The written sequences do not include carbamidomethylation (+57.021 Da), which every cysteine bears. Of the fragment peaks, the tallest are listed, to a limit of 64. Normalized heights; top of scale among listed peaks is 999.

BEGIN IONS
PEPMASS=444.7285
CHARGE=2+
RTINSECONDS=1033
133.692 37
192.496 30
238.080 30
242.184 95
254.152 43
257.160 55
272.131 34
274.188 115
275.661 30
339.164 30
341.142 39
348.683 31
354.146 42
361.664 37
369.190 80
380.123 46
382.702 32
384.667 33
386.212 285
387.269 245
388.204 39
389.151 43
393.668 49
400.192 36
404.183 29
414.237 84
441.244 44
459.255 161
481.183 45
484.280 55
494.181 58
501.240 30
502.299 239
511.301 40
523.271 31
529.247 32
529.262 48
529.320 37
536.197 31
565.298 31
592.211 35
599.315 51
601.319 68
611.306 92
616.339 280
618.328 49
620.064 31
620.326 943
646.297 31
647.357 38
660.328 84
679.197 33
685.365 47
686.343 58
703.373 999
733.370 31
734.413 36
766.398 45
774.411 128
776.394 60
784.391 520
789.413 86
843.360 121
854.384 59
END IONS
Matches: {"NASNDIVR": 0.99}
Modified residues: none | Molecular formula: C35H61N13O14 | Calculated monoisotopic mass: 887.4461 Da | Precursor error: -4.1 ppm | Share of listed intensity explained: 34% | Order not fixed by the main ion series: V7-R8
Explained peaks:
* 257.160 = y2-17
* 274.188 = y2
* 387.269 = y3
* 502.299 = y4
* 599.315 = y5-17
* 616.339 = y5
* 685.365 = y6-18
* 686.343 = y6-17
* 703.373 = y6
* 774.411 = y7

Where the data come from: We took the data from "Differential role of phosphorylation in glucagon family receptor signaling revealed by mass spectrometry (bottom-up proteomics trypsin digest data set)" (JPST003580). The biological material was derived from Homo sapiens. The sample: strain: FreeStyle 293-F; material: cells; treatment: GIP (1-42); dose: 1 µM; time: 10 min. The digesting enzyme was trypsin.